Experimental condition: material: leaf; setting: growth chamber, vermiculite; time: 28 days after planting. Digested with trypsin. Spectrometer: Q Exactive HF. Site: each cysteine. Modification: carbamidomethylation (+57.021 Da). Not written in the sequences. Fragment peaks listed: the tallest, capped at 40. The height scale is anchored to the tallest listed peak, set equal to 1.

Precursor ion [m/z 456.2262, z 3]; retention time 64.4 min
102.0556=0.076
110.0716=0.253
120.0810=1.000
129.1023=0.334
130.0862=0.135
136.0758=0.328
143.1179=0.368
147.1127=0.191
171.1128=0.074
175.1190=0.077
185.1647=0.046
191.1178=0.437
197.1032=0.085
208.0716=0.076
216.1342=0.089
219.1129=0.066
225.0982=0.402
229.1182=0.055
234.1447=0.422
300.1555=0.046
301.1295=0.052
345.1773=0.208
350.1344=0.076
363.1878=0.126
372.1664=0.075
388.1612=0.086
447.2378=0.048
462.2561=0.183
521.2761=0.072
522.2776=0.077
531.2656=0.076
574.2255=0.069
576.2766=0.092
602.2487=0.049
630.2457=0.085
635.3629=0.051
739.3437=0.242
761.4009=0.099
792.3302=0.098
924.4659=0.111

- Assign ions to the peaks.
    147.1127 y1 +K
  234.1447 y2 +S
  363.1878 y3 +E
  462.2561 y4 +V
  761.4009 y7 +GEI
  924.4659 y8 +Y
  531.2656 y9++ +H
  219.1129 b2 +AF
  792.3302 b7
  129.1023 y1-H2O
  130.0862 y1-NH3
  216.1342 y2-H2O
  345.1773 y3-H2O
  191.1178 a2
  197.1032 internal SH-CO
  225.0982 internal SH
  229.1182 internal VE
  300.1555 internal GEI
  301.1295 internal HY
  350.1344 internal YGE
  372.1664 internal FSH
  388.1612 internal SHY
  102.0556 E immonium
  110.0716 H immonium
  120.0810 F immonium
  136.0758 Y immonium

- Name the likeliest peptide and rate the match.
  AFSHYGEIVESK
Est. probability: 99%

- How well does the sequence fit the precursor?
  The theoretical m/z is 456.2261, which gives an error of +0.2 ppm.